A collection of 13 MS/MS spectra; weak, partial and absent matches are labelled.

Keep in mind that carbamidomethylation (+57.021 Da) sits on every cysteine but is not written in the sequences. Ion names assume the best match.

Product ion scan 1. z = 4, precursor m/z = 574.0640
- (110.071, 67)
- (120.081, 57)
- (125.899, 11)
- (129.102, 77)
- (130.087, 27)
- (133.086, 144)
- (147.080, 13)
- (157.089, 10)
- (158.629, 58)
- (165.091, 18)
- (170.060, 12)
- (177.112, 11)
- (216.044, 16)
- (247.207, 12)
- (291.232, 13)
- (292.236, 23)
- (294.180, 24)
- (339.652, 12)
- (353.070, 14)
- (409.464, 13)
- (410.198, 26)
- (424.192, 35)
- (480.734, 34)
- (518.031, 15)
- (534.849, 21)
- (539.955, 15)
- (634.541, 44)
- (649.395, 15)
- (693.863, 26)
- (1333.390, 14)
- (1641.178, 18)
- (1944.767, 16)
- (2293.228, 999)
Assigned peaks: [(294.180, "y2 +FK"), (649.395, "y5 +LEL"), (424.192, "b7 2+"), (480.734, "b8 2+ +L"), (129.102, "y1-H2O"), (130.087, "y1-NH3"), (2293.228, "precursor"), (110.071, "H immonium"), (120.081, "F immonium")]
Putative peptide: [-17.0265]-QIHNFSHLVSKQELLELFK
Match probability: 60%
Not ruled out: something unlisted [40%]
Neutral mass: 2292.227 Da

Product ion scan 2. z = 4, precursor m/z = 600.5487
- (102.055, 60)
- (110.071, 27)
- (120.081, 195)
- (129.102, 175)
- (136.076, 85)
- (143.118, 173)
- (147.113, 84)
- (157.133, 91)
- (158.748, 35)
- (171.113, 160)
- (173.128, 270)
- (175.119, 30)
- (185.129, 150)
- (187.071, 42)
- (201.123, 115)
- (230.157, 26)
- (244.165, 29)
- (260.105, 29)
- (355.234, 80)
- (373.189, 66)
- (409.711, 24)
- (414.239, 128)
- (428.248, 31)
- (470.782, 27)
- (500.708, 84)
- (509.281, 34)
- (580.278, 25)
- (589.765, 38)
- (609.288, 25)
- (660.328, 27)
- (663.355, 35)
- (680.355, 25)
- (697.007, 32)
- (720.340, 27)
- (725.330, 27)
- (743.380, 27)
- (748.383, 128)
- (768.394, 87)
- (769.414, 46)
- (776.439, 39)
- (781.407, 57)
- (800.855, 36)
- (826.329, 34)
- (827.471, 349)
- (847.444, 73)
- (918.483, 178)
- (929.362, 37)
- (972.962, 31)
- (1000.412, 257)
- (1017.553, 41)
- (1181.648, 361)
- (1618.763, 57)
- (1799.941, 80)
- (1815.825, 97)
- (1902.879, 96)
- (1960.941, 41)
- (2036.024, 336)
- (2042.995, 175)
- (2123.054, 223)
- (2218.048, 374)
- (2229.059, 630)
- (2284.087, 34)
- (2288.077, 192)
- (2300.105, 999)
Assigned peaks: [(147.113, "y1 +K"), (680.355, "y6"), (781.407, "y7 +T"), (1815.825, "y15"), (2042.995, "y17 +VK"), (2229.059, "y19 +AD"), (2300.105, "y20 +A"), (171.113, "b2 +VA"), (1618.763, "b14"), (129.102, "y1-H2O"), (743.380, "b13-H2O 2+"), (143.118, "a2"), (102.055, "E immonium"), (120.081, "F immonium"), (136.076, "Y immonium")]
Putative peptide: VAADVKEYERENVDTFEASVK
Match probability: 90%
PTMs: none | Share of listed intensity explained: 39% | Backbone bonds with an ion: 7 of 20 | Taxon: Homo sapiens | Neutral mass: 2398.166 Da | Residues the ladder does not order: A3-D4, V5-K6, E7-D14, F16-V20

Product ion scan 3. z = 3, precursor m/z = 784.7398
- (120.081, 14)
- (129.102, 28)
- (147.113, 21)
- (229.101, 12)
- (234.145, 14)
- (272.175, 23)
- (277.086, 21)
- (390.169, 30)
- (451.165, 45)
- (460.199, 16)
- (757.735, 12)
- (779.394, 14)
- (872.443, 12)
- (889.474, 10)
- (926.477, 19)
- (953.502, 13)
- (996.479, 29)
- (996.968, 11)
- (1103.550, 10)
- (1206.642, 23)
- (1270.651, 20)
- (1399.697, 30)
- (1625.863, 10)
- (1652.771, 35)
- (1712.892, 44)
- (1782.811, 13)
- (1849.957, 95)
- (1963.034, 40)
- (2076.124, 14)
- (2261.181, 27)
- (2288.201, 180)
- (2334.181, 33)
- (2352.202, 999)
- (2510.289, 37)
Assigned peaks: [(147.113, "y1 +K"), (234.145, "y2 +S"), (1399.697, "y12"), (1625.863, "y14 +LL"), (1712.892, "y15 +S"), (1849.957, "y16 +H"), (1963.034, "y17 +L"), (2076.124, "y18 +L"), (277.086, "b2 +M[+15.9949]E"), (390.169, "b3 +L"), (1103.550, "b19 2+"), (129.102, "y1-H2O"), (2352.202, "precursor")]
Putative peptide: M[+15.9949]ELLHSLLPQGPDRWESLSK
Match probability: 90%
PTMs: oxidation on M1 | Share of listed intensity explained: 69% | Backbone bonds with an ion: 8 of 19 | Taxon: Homo sapiens | Neutral mass: 2351.198 Da | Residues the ladder does not order: M1-E2, P9-L18

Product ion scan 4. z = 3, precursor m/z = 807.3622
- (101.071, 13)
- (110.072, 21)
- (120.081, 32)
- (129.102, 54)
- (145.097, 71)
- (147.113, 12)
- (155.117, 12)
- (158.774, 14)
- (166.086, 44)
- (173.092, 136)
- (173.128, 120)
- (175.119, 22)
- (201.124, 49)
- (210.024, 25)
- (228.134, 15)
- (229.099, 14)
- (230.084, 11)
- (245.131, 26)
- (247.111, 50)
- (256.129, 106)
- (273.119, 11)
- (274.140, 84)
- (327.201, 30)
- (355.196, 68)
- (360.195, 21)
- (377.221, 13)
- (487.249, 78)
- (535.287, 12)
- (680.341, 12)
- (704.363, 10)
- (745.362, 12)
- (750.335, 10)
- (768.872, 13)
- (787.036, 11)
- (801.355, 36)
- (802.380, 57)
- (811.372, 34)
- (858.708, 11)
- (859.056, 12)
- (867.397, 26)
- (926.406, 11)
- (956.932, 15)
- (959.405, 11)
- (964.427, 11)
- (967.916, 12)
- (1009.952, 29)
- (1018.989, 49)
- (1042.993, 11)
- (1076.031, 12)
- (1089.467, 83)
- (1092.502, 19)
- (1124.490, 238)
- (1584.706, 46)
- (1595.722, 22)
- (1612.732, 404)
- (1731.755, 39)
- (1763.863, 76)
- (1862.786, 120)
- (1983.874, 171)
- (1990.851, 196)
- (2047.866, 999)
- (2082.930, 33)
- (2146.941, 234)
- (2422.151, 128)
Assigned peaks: [(175.119, "y1 +R"), (680.341, "y6"), (811.372, "y7 +M"), (926.406, "y8 +D"), (1089.467, "y9 +Y"), (1584.706, "y14"), (1731.755, "y15 +M[+15.9949]"), (1862.786, "y16 +M"), (1990.851, "y18 +GA"), (2047.866, "y19 +G"), (2146.941, "y20 +V"), (1124.490, "y21 2+ +T"), (173.092, "b2 +TA"), (274.140, "b3 +T"), (487.249, "b6 +VGG"), (1983.874, "y19-CH4SO"), (2082.930, "y20-CH4SO"), (1092.502, "y21-CH4SO 2+"), (256.129, "b3-H2O"), (355.196, "b4-H2O"), (145.097, "a2"), (801.355, "precursor-H2O 3+"), (173.128, "TV-CO internal"), (201.124, "TV internal"), (110.072, "H immonium")]
Putative peptide: TATVGGAMM[+15.9949]GSTHIYDMSTVMSR
Match probability: 85%
Not ruled out: TATVGGAM[+15.9949]MGSTHIYDMSTVMSR [10%]
The fragments leave the site open.
PTMs: oxidation on M9 | Share of listed intensity explained: 69% | Backbone bonds with an ion: 13 of 22 | Taxon: Homo sapiens | Neutral mass: 2419.065 Da | Residues the ladder does not order: T1-A2, G10-I14, S18-S22

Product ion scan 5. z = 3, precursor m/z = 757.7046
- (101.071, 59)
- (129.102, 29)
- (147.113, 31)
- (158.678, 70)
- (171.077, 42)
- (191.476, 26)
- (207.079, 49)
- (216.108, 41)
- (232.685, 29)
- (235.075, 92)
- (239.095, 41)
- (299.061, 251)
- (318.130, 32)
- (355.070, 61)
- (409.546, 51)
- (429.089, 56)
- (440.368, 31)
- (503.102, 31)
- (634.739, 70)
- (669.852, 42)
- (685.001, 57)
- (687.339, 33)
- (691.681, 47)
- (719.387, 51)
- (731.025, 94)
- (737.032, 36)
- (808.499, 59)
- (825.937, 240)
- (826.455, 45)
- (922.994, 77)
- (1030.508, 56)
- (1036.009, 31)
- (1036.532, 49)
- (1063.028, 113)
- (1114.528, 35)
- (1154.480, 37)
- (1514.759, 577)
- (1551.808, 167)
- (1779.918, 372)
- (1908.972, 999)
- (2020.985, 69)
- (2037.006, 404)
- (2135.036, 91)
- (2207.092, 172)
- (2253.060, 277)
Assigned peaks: [(147.113, "y1 +K"), (669.852, "y11 2+"), (719.387, "y12 2+ +V"), (1551.808, "y13 +N"), (825.937, "y14 2+ +V"), (1779.918, "y15 +E"), (1908.972, "y16 +E"), (2037.006, "y17 +Q"), (235.075, "b2 +M[+15.9949]S"), (129.102, "y1-H2O"), (171.077, "b2-CH4SO"), (207.079, "a2"), (101.071, "Q immonium")]
Putative peptide: M[+15.9949]SQEEVNVFRLEM[+15.9949]EGITVK
Match probability: 90%
PTMs: oxidation on M1 and oxidation on M13 | Share of listed intensity explained: 48% | Backbone bonds with an ion: 8 of 18 | Taxon: Homo sapiens | Neutral mass: 2270.092 Da | Residues the ladder does not order: M1-S2, F9-V18

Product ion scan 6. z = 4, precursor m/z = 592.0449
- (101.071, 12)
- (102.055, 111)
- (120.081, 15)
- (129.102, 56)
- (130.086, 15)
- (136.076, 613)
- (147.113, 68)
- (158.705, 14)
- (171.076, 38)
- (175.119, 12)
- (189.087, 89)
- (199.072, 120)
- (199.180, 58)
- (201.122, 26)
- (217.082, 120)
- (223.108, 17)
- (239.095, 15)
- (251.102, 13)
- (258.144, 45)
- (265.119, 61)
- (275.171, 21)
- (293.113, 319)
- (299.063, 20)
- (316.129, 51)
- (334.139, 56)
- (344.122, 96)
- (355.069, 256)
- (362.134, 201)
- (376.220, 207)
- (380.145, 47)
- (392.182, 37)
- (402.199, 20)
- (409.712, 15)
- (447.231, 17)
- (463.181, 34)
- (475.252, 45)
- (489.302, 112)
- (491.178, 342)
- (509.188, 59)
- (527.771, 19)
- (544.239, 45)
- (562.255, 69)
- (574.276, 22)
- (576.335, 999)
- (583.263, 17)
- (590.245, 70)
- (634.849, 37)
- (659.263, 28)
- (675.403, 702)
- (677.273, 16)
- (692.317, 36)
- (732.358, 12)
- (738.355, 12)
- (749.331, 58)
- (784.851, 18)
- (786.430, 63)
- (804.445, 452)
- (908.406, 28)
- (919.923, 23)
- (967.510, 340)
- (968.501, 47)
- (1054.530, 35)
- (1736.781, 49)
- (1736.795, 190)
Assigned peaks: nothing assigned
Putative peptide: no reliable match
Neutral mass: 2364.150 Da

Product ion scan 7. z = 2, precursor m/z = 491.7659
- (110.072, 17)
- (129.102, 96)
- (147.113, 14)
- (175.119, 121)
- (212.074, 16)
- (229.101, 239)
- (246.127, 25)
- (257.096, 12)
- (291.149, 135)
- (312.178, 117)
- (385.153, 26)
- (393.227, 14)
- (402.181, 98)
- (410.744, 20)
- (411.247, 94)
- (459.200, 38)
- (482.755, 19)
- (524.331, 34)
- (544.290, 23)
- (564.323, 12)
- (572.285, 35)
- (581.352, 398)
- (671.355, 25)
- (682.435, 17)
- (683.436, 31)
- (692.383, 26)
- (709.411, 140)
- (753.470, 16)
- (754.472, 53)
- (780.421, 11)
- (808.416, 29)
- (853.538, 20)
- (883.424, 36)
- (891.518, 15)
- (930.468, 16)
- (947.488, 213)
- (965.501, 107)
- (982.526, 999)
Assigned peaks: nothing assigned
Putative peptide: not identified
Neutral mass: 981.517 Da

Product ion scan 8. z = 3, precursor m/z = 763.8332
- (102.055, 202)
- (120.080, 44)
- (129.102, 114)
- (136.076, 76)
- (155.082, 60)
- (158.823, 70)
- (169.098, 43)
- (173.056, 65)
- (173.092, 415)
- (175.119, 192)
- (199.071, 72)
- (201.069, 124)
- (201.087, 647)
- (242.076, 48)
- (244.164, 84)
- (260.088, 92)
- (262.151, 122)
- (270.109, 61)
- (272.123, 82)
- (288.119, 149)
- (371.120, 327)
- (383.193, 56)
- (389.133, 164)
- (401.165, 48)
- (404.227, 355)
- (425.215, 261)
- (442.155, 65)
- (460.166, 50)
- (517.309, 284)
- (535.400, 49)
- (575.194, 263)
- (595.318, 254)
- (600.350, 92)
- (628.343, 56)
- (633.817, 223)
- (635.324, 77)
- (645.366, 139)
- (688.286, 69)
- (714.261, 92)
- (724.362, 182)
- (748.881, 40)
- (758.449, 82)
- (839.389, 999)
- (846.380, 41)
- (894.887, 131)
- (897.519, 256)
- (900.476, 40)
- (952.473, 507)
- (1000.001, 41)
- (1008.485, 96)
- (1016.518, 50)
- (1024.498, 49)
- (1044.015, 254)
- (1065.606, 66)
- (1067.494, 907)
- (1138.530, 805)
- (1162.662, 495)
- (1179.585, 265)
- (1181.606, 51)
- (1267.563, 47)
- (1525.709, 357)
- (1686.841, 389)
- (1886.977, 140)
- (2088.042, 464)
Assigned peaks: nothing assigned
Putative peptide: no reliable match
Neutral mass: 2288.478 Da

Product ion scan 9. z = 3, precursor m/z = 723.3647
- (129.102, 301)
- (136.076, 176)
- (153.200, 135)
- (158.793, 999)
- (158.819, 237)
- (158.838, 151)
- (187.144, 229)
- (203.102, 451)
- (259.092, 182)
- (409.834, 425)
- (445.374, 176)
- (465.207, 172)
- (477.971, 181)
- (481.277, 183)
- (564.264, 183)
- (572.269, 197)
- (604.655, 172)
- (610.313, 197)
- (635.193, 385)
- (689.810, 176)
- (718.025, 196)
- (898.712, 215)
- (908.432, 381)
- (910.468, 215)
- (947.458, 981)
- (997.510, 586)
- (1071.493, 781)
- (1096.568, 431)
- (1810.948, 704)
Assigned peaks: nothing assigned
Putative peptide: unidentified
Neutral mass: 2167.072 Da

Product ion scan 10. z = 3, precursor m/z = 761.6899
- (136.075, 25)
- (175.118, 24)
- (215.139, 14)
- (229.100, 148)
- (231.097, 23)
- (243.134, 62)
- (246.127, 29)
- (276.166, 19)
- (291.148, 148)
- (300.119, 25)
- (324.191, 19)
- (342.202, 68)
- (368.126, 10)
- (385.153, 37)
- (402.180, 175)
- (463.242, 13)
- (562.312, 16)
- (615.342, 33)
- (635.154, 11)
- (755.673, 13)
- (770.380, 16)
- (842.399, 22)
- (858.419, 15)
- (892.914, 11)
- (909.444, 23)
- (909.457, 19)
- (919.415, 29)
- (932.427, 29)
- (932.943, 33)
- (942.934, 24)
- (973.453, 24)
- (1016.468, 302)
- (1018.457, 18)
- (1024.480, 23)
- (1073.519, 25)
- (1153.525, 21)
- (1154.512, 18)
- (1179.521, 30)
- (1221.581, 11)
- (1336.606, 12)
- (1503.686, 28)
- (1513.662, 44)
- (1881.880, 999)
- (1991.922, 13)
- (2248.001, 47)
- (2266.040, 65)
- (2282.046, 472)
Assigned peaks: [(175.118, "y1 +R"), (276.166, "y2 +T"), (243.134, "b2 +LE"), (919.415, "b8-NH3"), (215.139, "a2"), (755.673, "precursor-H2O 3+"), (136.075, "Y immonium")]
Putative peptide: LEIEAENHYWLSMPYMTR
Match probability: 40%
Not ruled out: something unlisted [60%]
Neutral mass: 2282.048 Da

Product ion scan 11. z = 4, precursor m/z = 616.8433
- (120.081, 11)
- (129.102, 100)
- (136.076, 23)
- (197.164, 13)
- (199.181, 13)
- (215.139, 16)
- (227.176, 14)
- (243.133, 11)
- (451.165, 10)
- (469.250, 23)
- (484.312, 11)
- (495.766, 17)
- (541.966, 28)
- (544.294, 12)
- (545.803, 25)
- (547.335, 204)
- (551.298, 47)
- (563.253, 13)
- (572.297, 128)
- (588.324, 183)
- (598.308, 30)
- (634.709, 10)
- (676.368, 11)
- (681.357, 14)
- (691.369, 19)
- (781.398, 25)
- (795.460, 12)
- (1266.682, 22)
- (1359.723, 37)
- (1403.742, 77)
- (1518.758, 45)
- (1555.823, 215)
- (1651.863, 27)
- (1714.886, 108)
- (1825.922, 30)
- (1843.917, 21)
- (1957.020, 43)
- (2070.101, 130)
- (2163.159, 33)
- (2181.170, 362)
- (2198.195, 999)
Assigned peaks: nothing assigned
Putative peptide: unassigned
Neutral mass: 2463.344 Da

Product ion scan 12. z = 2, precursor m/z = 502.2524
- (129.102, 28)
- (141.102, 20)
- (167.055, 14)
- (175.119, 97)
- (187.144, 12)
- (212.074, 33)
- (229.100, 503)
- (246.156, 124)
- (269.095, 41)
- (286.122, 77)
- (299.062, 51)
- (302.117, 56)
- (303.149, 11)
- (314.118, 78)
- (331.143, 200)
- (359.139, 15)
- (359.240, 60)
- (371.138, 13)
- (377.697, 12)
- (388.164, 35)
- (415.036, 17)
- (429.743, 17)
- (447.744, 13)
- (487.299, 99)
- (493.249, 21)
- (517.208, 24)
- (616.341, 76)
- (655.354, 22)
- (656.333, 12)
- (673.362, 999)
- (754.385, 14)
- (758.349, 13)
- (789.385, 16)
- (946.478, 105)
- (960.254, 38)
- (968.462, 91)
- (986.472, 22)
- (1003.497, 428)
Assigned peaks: [(175.119, "y1 +R"), (246.156, "y2 +A"), (359.240, "y3 +L"), (487.299, "y4 +Q"), (517.208, "b4"), (758.349, "b6 +QL"), (493.249, "precursor-H2O 2+"), (1003.497, "precursor")]
Putative peptide: ECLNQLAR
Match probability: 65%
Not ruled out: something unlisted [35%]
Neutral mass: 1002.490 Da

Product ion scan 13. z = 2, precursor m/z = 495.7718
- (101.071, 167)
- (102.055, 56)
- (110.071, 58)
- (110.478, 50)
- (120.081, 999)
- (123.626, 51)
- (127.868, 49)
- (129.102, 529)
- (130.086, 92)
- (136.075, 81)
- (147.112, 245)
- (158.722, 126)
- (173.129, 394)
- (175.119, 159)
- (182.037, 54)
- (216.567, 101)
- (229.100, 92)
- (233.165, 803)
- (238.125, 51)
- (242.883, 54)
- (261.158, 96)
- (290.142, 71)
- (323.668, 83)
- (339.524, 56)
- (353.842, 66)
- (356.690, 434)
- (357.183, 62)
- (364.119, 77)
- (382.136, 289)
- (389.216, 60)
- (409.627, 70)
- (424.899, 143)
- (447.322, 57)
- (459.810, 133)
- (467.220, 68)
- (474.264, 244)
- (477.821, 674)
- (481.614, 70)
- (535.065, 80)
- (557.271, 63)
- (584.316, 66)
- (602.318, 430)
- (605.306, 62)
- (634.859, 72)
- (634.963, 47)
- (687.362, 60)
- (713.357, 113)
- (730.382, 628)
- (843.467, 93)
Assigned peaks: [(175.119, "y1 +R"), (290.142, "y2 +D"), (474.264, "y4 +AL"), (602.318, "y5 +Q"), (730.382, "y6 +Q"), (843.467, "y7 +L"), (261.158, "b2 +FL"), (389.216, "b3 +Q"), (584.316, "y5-H2O"), (713.357, "y6-NH3"), (356.690, "y6-H2O 2+"), (357.183, "y6-NH3 2+"), (233.165, "a2"), (101.071, "Q immonium"), (120.081, "F immonium")]
Putative peptide: FLQQALDR
Match probability: 95%
PTMs: none | Share of listed intensity explained: 51% | Backbone bonds with an ion: 6 of 7 | Taxon: Homo sapiens | Neutral mass: 989.529 Da | Residues the ladder does not order: A5-L6

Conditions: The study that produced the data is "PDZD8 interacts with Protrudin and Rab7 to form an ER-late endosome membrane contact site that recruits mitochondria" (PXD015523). The sample was sourced from Homo sapiens. Protein cleavage by trypsin. Recorded on Q Exactive Plus. Charge deconvolution was applied to those fragments whose charge was readable.